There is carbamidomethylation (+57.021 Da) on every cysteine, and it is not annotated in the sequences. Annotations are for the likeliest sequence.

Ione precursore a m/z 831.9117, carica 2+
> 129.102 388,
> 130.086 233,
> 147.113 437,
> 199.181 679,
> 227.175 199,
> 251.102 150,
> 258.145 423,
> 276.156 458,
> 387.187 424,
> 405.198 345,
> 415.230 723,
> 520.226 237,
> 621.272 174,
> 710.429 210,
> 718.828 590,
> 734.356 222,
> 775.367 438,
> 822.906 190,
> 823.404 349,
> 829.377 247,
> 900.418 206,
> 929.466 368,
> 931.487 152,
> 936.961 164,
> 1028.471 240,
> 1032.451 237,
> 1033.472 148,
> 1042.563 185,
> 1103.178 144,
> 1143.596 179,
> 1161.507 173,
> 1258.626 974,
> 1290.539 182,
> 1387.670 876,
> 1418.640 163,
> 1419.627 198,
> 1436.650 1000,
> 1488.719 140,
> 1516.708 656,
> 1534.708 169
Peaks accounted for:
147.113 → y1 +K
276.156 → y2 +E
405.198 → y3 +E
520.226 → y4 +D
621.272 → y5 +T
734.356 → y6 +L
1436.650 → y12
718.828 → y12++
775.367 → y13++ +I
227.175 → b2 +II
929.466 → b8
1143.596 → b10 +LT
1258.626 → b11 +D
1387.670 → b12 +E
1516.708 → b13 +E
129.102 → y1-H2O
130.086 → y1-NH3
258.145 → y2-H2O
387.187 → y3-H2O
1418.640 → y12-H2O
1419.627 → y12-NH3
199.181 → a2
1488.719 → a13
822.906 → p-H2O++
823.404 → p-NH3++
ID: IIGGMWRDLTDEEK 0.99
Mass error: +0.3 ppm | Explained intensity: 76% | Bonds covered: 8 of 13 | Taxon: Homo sapiens | Order not fixed by the main ion series: G3-D8

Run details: Species sampled: Homo sapiens. Sample details: strain: U2OS; treatment: untreated; time: 0 h; extract: His10-SUMO-2 conjugate purification (denaturing). The protein sample was treated with trypsin for digestion. The experiment used HCD for fragmentation.